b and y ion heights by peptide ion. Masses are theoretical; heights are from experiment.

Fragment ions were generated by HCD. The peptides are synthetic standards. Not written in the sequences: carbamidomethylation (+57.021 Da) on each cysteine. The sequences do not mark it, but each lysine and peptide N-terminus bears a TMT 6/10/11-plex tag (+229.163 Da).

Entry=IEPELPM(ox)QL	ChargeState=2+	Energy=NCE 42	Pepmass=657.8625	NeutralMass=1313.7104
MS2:
132.102/0.050 "y1"
260.160/0.060 "y2"
343.254/0.340 "b1"
407.196/0.050 "y3"
472.297/0.730 "b2"
504.249/0.070 "y4"
569.350/0.090 "b3"
698.392/1.000 "b4"
811.476/0.350 "b5"
908.529/0.030 "b6"
//

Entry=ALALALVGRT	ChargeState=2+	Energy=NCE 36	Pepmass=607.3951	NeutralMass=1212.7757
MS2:
120.066/0.010 "y1"
276.167/0.020 "y2"
301.207/0.420 "b1"
333.188/0.070 "y3"
414.291/0.280 "b2"
432.257/0.040 "y4"
485.328/0.380 "b3"
545.341/0.060 "y5"
547.866/0.290 "b9^2"
598.413/0.540 "b4"
616.378/0.170 "y6"
669.450/1.000 "b5"
729.462/0.180 "y7"
782.534/0.630 "b6"
800.499/0.280 "y8"
881.602/0.150 "b7"
913.583/0.360 "y9"
938.624/0.080 "b8"
//

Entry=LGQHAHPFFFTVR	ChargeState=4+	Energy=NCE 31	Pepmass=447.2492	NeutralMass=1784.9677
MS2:
175.119/0.190 "y1"
274.187/0.150 "y2"
333.200/0.370 "b4^2"
343.254/0.050 "b1"
368.719/0.150 "b5^2"
373.208/0.050 "b8^3"
375.235/0.540 "y3"
400.276/0.070 "b2"
437.248/1.000 "b6^2"
457.250/0.080 "y7^2"
485.775/0.160 "b7^2"
522.303/0.630 "y4"
528.334/0.230 "b3"
559.309/0.240 "b8^2"
632.843/0.110 "b9^2"
665.393/0.220 "b4"
669.372/0.790 "y5"
736.430/0.480 "b5"
816.440/0.220 "y6"
913.493/0.090 "y7"
//

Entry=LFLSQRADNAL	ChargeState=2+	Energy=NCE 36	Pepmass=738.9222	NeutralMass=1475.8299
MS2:
132.102/0.060 "y1"
203.139/0.020 "y2"
343.254/0.470 "b1"
487.803/0.150 "b6^2"
490.323/0.310 "b2"
523.321/0.030 "b7^2"
580.835/1.000 "b8^2"
603.407/0.300 "b3"
637.856/0.230 "b9^2"
673.375/0.170 "b10^2"
690.439/0.160 "b4"
787.406/0.040 "y7"
818.497/0.070 "b5"
874.438/0.180 "y8"
987.522/0.140 "y9"
1134.590/0.360 "y10"
//

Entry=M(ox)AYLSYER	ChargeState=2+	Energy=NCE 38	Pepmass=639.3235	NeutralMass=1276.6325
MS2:
175.119/1.000 "y1"
304.162/0.048 "y2"
377.206/0.048 "b1"
467.225/0.048 "y3"
554.257/0.048 "y4"
611.306/0.048 "b3"
830.404/0.048 "y6"
901.441/0.143 "y7"
//

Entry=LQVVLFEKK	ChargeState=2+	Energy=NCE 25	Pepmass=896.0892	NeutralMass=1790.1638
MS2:
343.254/0.710 "b1"
376.276/0.570 "y1"
471.313/0.450 "b2"
570.381/0.820 "b3"
669.450/0.860 "b4"
708.455/0.210 "b8^2"
724.966/0.350 "y8^2"
733.534/0.790 "y2"
782.534/0.850 "b5"
862.576/0.410 "y3"
929.602/0.440 "b6"
1009.645/0.980 "y4"
1058.645/0.500 "b7"
1122.729/1.000 "y5"
1221.797/0.860 "y6"
1320.865/0.360 "y7"
1415.903/0.190 "b8"
1448.924/0.560 "y8"
//

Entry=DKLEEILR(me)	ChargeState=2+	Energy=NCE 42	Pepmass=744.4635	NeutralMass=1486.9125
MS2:
189.135/1.000 "y1"
302.219/0.080 "y2"
345.197/0.210 "b1"
415.303/0.140 "y3"
472.794/0.160 "b4^2"
537.316/0.460 "b5^2"
544.345/0.150 "y4"
572.369/0.110 "y7^2"
593.858/0.100 "b6^2"
650.400/0.050 "b7^2"
673.388/0.030 "y5"
702.455/0.070 "b2"
786.472/0.050 "y6"
815.539/0.040 "b3"
944.582/0.080 "b4"
1073.624/0.150 "b5"
1143.730/0.080 "y7"
1186.708/0.040 "b6"
1299.792/0.020 "b7"
//

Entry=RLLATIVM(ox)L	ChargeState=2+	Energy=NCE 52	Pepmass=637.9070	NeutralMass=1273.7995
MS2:
132.102/0.196 "y1"
279.137/0.314 "y2"
342.242/0.549 "b4^2"
386.271/1.000 "b1"
392.766/0.941 "b5^2"
449.308/0.235 "b6^2"
498.842/0.020 "b7^2"
499.355/0.294 "b2"
612.439/0.451 "b3"
683.477/0.569 "b4"
784.524/0.882 "b5"
897.608/0.216 "b6"
//

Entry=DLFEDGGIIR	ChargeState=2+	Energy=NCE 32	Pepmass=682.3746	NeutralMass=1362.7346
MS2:
175.119/0.350 "y1"
288.203/0.020 "y2"
345.197/0.250 "b1"
453.738/0.020 "y8^2"
458.281/0.120 "b2"
515.330/1.000 "y5"
605.350/0.130 "b3"
630.357/0.150 "y6"
734.392/0.160 "b4"
759.400/0.070 "y7"
849.419/0.840 "b5"
906.468/0.200 "y8"
963.462/0.450 "b7"
1019.552/0.280 "y9"
1076.546/0.350 "b8"
1189.630/0.160 "b9"
//

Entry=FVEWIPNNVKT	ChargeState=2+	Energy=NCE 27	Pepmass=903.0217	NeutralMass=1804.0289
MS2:
377.239/0.130 "b1"
476.307/0.160 "b2"
477.323/0.120 "y2"
576.392/0.030 "y3"
605.350/0.260 "b3"
690.435/0.020 "y4"
791.429/0.330 "b4"
804.478/0.020 "y5"
843.493/0.410 "b10^2"
901.530/1.000 "y6"
904.513/0.700 "b5"
1014.615/0.120 "y7"
1115.609/0.010 "b7"
1200.694/0.110 "y8"
1229.652/0.020 "b8"
1328.720/0.040 "b9"
1329.736/0.100 "y9"
1428.805/0.060 "y10"
//